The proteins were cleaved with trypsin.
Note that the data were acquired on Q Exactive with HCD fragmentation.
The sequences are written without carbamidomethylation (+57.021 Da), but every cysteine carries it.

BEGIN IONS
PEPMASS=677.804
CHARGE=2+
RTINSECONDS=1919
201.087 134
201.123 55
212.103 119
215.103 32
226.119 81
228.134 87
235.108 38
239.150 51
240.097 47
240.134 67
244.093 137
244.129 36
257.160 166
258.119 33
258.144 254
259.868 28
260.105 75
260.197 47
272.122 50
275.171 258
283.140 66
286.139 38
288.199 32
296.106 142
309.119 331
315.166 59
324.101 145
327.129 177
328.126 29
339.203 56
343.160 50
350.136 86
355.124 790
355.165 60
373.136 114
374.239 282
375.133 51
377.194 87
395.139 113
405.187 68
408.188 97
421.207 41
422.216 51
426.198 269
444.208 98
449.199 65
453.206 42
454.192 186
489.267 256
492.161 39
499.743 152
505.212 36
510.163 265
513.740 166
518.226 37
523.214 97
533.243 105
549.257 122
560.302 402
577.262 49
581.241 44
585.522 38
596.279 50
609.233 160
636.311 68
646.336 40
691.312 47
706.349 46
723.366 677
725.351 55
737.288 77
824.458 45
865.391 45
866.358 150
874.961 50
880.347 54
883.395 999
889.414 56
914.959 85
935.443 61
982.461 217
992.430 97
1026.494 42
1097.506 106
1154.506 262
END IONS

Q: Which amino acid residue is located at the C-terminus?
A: Lysine (K).

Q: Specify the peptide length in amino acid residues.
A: 12 residues in total.

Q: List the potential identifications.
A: EAGDVCYADVQK - confident, 99%

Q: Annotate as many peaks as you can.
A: [(201.087, "b2"), (215.103, "int(DV)"), (228.134, "int(VQ)"), (235.108, "int(YA)"), (240.097, "b3-H2O"), (244.093, "int(AGD)"), (257.160, "y2-H2O"), (258.144, "y2-NH3"), (260.105, "int(VC)"), (272.122, "int(GDV)"), (275.171, "y2"), (286.139, "int(ADV)"), (296.106, "int(CY-CO)"), (324.101, "int(CY)"), (343.160, "int(DVQ)"), (350.136, "int(YAD)"), (355.124, "b4-H2O"), (373.136, "b4"), (374.239, "y3"), (375.133, "int(DVC)"), (395.139, "int(CYA)"), (449.199, "int(YADV)"), (454.192, "b5-H2O"), (489.267, "y4"), (510.163, "int(CYAD)"), (549.257, "y9++"), (560.302, "y5"), (723.366, "y6"), (865.391, "y7-H2O"), (883.395, "y7"), (982.461, "y8"), (1154.506, "y10")]

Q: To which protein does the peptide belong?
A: Serine/arginine-rich splicing factor 9 (SRSF9, Q13242), residues 133 to 144.

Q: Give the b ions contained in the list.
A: b2 and b4.

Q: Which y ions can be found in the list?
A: y2, y3, y4, y5, y6, y7, y8, y9 and y10.

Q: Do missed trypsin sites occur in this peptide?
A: No missed cleavages.